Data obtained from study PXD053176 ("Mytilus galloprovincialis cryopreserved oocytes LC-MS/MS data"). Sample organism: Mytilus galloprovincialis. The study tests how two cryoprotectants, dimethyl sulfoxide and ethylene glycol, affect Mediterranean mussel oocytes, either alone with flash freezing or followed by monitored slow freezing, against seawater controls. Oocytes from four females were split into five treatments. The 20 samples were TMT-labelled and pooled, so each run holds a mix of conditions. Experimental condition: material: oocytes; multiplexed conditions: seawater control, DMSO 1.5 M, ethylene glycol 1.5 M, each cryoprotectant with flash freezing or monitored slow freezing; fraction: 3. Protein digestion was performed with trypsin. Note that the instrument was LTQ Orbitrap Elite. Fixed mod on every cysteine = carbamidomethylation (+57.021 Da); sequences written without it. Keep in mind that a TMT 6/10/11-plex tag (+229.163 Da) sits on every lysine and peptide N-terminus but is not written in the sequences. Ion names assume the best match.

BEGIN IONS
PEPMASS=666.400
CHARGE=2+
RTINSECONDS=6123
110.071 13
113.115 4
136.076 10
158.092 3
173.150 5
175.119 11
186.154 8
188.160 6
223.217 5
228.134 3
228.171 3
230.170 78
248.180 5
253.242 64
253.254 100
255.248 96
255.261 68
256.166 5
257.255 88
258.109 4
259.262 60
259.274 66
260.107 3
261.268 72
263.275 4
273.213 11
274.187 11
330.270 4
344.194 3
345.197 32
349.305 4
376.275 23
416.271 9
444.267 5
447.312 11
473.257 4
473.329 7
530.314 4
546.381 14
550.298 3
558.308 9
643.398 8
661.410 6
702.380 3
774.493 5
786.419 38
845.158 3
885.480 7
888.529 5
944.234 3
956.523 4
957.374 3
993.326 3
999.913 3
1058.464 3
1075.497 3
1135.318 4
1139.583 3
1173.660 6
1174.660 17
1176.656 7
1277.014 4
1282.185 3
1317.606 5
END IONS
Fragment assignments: 376.275: y1 +K, 447.312: y2 +A, 546.381: y3 +V, 661.410: y4 +D, 774.493: y5 +L, 888.529: y6 +N, 345.197: b1 +D, 444.267: b2 +V, 558.308: b3 +N, 786.419: b5 +LD, 885.480: b6 +V, 956.523: b7 +A, 643.398: y4-18, 416.271: a2, 530.314: a3, 230.170: whole tag
Top hit: DVNLDVAK
ID confidence: high, 99%
Alternative assignments: none close
Modifications: only the fixed ones
Elemental formula: C53[13C]8H104N12[15N]2O18
Calculated mass: 1330.7862 Da
Intensity explained: 24%
Cleavages seen: 7 of 7
Order not fixed by the main ion series: none